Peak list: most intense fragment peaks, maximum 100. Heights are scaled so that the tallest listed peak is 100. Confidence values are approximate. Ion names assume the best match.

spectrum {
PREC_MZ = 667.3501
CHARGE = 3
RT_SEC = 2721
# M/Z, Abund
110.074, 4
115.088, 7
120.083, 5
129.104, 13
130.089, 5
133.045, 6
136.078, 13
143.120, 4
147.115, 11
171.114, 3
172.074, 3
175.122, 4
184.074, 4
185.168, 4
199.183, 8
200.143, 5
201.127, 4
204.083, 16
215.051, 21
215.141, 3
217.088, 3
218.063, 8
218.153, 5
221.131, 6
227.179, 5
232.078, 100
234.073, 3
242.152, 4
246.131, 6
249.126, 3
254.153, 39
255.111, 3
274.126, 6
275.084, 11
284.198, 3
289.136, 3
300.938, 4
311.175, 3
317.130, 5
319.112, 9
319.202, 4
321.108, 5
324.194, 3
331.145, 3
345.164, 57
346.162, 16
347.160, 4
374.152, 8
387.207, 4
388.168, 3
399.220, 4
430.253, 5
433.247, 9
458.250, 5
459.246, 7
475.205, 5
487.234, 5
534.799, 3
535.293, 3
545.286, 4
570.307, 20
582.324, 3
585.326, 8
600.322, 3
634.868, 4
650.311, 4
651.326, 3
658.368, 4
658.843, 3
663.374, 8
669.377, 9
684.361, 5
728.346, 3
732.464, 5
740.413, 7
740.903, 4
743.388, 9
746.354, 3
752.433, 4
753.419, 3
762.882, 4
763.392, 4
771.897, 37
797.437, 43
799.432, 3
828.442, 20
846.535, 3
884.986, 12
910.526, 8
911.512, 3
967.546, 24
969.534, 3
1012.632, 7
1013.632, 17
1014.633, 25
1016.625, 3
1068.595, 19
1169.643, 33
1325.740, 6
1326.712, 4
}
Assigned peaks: 147.115 (y1 +K), 218.153 (y2 +A), 319.202 (y3 +T), 433.247 (y4 +N), 570.307 (y5 +H), 669.377 (y6 +V), 740.413 (y7 +A), 797.437 (y8 +G), 399.220 (y8²⁺), 910.526 (y9 +I), 967.546 (y10 +G), 1068.595 (y11 +T), 534.799 (y11²⁺), 1169.643 (y12 +T), 585.326 (y12²⁺), 1325.740 (y14 +GV), 663.374 (y14²⁺), 743.388 (y15²⁺ +C(cam)), 771.897 (y16²⁺ +G), 828.442 (y17²⁺ +L), 884.986 (y18²⁺ +L), 232.078 (b2 +AC(cam)), 345.164 (b3 +L), 458.250 (b4 +L), 129.104 (y1-H2O), 130.089 (y1-NH3), 200.143 (y2-H2O), 201.127 (y2-NH3), 763.392 (y16-NH3²⁺), 204.083 (a2), 430.253 (a4), 143.120 (internal LG-CO), 171.114 (internal LG), 199.183 (internal LL-CO), 218.063 (internal GC(cam)), 227.179 (internal LL), 242.152 (internal IGA), 246.131 (internal C(cam)L-CO), 274.126 (internal C(cam)L), 275.084 (internal GC(cam)G), 284.198 (internal LLG), 317.130 (internal C(cam)GV), 374.152 (internal GC(cam)GV), 388.168 (internal LGC(cam)G), 110.074 (Imm-H), 133.045 (Imm-C(cam))
Plausible peptides: {"AC(cam)LLGC(cam)GVTTGIGAVHNTAK": "99%"}
Mods: carbamidomethylation on C2 and carbamidomethylation on C6 | Molecular formula: C83H142N26O27S2 | Calculated mass: 1998.9979 Da | Matched intensity: 65% | Bonds covered: 17 of 19 | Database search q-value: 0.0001 | Taxon: Carnobacterium maltaromaticum

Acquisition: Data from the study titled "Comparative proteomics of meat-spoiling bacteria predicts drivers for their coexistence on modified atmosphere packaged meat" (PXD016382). Conditions of this sample: material: bacterial cells; medium: meat simulation medium; time: exponential growth phase. The protease here was trypsin. Acquisition details: instrument Q Exactive HF-X, fragmentation HCD.